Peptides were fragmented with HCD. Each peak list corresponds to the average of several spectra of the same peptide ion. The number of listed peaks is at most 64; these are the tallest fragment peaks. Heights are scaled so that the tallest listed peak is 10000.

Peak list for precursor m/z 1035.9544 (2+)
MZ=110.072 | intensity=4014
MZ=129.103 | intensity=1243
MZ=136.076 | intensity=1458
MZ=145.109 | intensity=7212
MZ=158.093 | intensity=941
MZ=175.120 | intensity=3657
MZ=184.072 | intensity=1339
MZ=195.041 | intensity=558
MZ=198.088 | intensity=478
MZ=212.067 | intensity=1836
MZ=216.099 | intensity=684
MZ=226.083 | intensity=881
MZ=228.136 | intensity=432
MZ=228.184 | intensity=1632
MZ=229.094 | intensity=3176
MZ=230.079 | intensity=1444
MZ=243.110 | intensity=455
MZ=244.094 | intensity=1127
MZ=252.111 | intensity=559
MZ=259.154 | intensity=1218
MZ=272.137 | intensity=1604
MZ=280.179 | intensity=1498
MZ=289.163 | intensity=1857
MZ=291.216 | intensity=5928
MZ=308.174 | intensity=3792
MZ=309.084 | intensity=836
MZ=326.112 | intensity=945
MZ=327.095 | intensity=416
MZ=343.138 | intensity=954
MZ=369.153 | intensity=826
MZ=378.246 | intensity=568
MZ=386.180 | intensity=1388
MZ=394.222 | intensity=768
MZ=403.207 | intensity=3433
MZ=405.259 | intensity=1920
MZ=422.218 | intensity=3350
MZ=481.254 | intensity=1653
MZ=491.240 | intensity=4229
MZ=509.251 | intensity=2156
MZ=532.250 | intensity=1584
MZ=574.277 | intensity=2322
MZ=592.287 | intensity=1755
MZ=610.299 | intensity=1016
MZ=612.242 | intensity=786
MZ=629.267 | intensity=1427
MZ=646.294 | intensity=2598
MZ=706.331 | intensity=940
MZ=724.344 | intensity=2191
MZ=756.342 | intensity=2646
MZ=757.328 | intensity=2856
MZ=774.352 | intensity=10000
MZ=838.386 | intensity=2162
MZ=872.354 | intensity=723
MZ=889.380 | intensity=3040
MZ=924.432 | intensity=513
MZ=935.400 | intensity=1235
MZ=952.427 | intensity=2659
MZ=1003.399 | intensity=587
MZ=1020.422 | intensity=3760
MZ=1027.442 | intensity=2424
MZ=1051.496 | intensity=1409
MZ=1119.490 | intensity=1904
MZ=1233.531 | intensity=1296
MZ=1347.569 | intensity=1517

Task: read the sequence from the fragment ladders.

The neutral mass of the precursor (m/z 1035.9544, 2+) is 2069.894 Da.

In the y series, reading runs from the C-terminus and begins at water plus a proton (19.018):
y1 175.120: +156.102 = R
y2 289.163: +114.043 = N
y3 403.207: +114.044 = N
y4 532.250: +129.043 = E
y5 646.294: +114.044 = N
y6 774.352: +128.058 = Q
y7 889.380: +115.028 = D
y8 1020.422: +131.042 = M
y9 1119.490: +99.068 = V
y10 1233.531: +114.041 = N
y11 1347.569: +114.038 = N
Subtract the last y ion from the whole peptide (MH+): 723.33 = a stretch that the mass alone does not identify

b series, N-terminal residue first, counted from a proton (1.007):
b1 308.174: +307.167 = Y with the terminal +144.10
b2 422.218: +114.044 = N
b3 509.251: +87.033 = S
b4 610.299: +101.048 = T
b5 724.344: +114.045 = N
b6 838.386: +114.042 = N
b7 952.427: +114.041 = N
b8 1051.496: +99.069 = V

Answer: the peptide is [+144.1021]-YNSTNNNVMDQNENNR, with calculated mass 2069.894 Da.

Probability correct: 99%
Explained peaks: imm Y at 136.076 | intact tag at 145.109 | y1-NH3 at 158.093 | y1 at 175.120 | internal-TN-H2O at 198.088 | internal-TN at 216.099 | internal-NN at 229.094 | internal-QN at 243.110 | internal-DQ at 244.094 | y2-NH3 at 272.137 | a1 at 280.179 | y2 at 289.163 | b1 at 308.174 | internal-NNN at 343.138 | y3-NH3 at 386.180 | a2 at 394.222 | y3 at 403.207 | b2 at 422.218 | a3 at 481.254 | b3-H2O at 491.240 | b3 at 509.251 | y4 at 532.250 | b4-H2O at 592.287 | b4 at 610.299 | y5-NH3 at 629.267 | y5 at 646.294 | b5-H2O at 706.331 | b5 at 724.344 | y6-H2O at 756.342 | y6-NH3 at 757.328 | y6 at 774.352 | b6 at 838.386 | y7-NH3 at 872.354 | y7 at 889.380 | a7 at 924.432 | b7-NH3 at 935.400 | b7 at 952.427 | y8-NH3 at 1003.399 | y8 at 1020.422 | precursor-NH3++ at 1027.442 | b8 at 1051.496 | y9 at 1119.490 | y10 at 1233.531 | y11 at 1347.569